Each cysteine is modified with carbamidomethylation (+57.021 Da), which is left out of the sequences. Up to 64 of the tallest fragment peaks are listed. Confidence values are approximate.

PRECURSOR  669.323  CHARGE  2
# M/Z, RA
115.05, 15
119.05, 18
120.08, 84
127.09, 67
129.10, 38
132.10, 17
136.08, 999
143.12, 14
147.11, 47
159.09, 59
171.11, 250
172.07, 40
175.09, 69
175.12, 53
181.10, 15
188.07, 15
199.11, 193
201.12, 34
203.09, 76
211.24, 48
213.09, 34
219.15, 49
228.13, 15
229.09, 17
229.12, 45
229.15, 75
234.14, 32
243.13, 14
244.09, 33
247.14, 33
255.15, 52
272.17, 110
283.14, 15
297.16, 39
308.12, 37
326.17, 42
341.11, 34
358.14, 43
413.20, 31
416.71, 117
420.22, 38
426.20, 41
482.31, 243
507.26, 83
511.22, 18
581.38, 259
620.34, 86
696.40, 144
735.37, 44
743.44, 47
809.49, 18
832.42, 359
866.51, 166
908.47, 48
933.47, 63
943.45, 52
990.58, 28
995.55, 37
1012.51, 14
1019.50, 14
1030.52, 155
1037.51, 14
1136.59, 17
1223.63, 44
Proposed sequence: SGYPTPDISWSK
Conf.: 0.99
Close rivals: -
Mods: none
Formula: C61H88N14O20
Monoisotopic mass: 1336.6299 Da
Matched intensity: 56%
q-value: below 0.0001
Protein: Basement membrane-specific heparan sulfate proteoglycan core protein (HSPG2, P98160)
Location: 3599-3610
Observed mass: 1336.631 Da
Termini: one end was not made by the enzyme
Ions assigned: y1-H2O (129.10); immonium Y (136.08); y1 (147.11); immonium W (159.09); internal PT-CO (171.11); internal PT-H2O (181.10); internal PT (199.11); internal IS (201.12); internal PD (213.09); internal DI (229.12); y2 (234.14); b3 (308.12); internal PDI (326.17); internal PDIS (413.20); y7 2+ (416.71); y3 (420.22); y4 (507.26); y5 (620.34); y6 (735.37); y7 (832.42); y8 (933.47); y9-H2O (1012.51); y9 (1030.52)

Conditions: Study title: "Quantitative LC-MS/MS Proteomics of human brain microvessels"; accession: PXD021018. The sample under study is from Homo sapiens. Sample details: material: brain microvessels; extract: tryptic peptides (FASP). For digestion, trypsin was used. MS2 spectra: HCD, acquired on Q Exactive HF.